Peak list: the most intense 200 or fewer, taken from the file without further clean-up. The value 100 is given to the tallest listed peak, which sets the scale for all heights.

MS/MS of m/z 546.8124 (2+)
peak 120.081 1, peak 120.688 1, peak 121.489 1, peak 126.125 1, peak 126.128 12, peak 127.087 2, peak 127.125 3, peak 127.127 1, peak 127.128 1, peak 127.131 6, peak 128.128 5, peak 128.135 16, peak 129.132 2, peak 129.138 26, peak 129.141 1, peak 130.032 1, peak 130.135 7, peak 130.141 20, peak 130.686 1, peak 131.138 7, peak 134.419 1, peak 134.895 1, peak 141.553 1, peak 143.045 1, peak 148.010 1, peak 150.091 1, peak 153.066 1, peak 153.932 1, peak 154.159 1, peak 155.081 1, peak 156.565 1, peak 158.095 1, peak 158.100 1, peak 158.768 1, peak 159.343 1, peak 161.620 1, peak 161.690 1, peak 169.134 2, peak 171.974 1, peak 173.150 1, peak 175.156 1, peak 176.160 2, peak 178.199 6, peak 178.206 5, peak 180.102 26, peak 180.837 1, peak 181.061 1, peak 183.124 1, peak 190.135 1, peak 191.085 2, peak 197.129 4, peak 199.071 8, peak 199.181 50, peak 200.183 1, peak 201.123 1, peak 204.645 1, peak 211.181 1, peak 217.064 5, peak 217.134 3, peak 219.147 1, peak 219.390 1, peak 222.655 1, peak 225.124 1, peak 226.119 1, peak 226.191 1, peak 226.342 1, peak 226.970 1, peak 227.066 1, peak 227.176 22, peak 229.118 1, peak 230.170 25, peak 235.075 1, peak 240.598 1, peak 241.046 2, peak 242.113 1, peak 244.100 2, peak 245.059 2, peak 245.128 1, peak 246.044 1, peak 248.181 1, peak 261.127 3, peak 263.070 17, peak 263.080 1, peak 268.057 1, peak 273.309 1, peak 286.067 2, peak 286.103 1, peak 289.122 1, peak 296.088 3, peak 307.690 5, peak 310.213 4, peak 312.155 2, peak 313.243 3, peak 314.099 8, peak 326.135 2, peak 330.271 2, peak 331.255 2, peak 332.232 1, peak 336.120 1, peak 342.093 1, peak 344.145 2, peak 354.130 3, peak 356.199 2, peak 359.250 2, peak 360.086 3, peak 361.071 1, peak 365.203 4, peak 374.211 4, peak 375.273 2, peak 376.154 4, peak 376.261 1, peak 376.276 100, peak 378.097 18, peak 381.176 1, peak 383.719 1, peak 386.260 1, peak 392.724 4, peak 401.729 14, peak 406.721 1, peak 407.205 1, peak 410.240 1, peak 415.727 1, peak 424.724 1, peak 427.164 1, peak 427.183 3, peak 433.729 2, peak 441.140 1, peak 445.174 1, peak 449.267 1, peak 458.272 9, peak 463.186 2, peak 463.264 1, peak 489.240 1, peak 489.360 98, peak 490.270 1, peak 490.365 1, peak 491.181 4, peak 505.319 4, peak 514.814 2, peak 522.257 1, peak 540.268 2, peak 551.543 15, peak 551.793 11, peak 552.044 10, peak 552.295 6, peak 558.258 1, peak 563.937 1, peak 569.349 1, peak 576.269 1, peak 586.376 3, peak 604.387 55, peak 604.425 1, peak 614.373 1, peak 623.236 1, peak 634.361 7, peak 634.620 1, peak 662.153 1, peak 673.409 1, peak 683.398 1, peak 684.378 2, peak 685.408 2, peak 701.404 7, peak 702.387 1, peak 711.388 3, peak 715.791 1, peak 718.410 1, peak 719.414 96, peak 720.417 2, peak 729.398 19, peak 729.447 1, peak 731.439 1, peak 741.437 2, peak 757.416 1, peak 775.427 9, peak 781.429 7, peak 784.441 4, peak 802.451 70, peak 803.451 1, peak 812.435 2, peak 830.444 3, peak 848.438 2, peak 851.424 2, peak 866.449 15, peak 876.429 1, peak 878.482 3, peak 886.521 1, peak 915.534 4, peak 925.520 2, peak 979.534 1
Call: LLM[Oxidation]DDLK[TMT6plex] (0.99)
PTMs: oxidation on M3 and a TMT 6/10/11-plex tag on K7 | Molecular formula: C45[13C]4H86N9[15N]O15S | Calculated mass: 1091.6099 Da | Precursor mass error: +0.3 ppm | Intensity explained: 71% | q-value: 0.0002 | Organism: Mus musculus | Order not shown by the fragments: none
Matched peaks: {"376.276": "y1", "489.360": "y2", "719.414": "y4", "802.451": "y5-CH4SO", "604.387": "y3", "199.181": "a2", "129.138": "tag reporter", "230.170": "whole tag", "227.176": "b2", "130.141": "tag reporter", "378.097": "int. M[Oxidation]DD", "263.070": "int. M[Oxidation]D", "128.135": "tag reporter", "866.449": "y5", "401.729": "y5-CH4SO++", "126.128": "tag reporter", "458.272": "y6-CH4SO++", "701.404": "y4-H2O", "131.138": "tag reporter", "130.135": "tag reporter", "127.131": "tag reporter", "128.128": "tag reporter", "310.213": "b3-CH4SO", "376.154": "int. LM[Oxidation]D", "374.211": "b3", "915.534": "y6-CH4SO", "491.181": "int. LM[Oxidation]DD", "127.125": "tag reporter", "586.376": "y3-H2O", "261.127": "int. LM[Oxidation]", "514.814": "precursor-CH4SO++", "433.729": "y5++", "540.268": "b5-CH4SO", "720.417": "y4 isotope", "359.250": "y1-NH3", "344.145": "int. DDL", "848.438": "y5-H2O", "129.132": "tag reporter", "356.199": "b3-H2O", "201.123": "int. DL-CO", "424.724": "y5-H2O++", "129.141": "tag reporter", "489.240": "b4", "702.387": "y4-NH3", "229.118": "int. DL", "490.270": "y6++", "490.365": "y2 isotope", "126.125": "tag reporter", "803.451": "y5-CH4SO isotope", "235.075": "int. M[Oxidation]D-CO", "979.534": "y6", "200.183": "a2 isotope", "127.128": "tag reporter", "127.127": "tag reporter"}

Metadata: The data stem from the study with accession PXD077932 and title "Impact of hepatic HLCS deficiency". Origin (species): Mus musculus. Digested with trypsin. Which instrument and fragmentation? Orbitrap Fusion Lumos and HCD.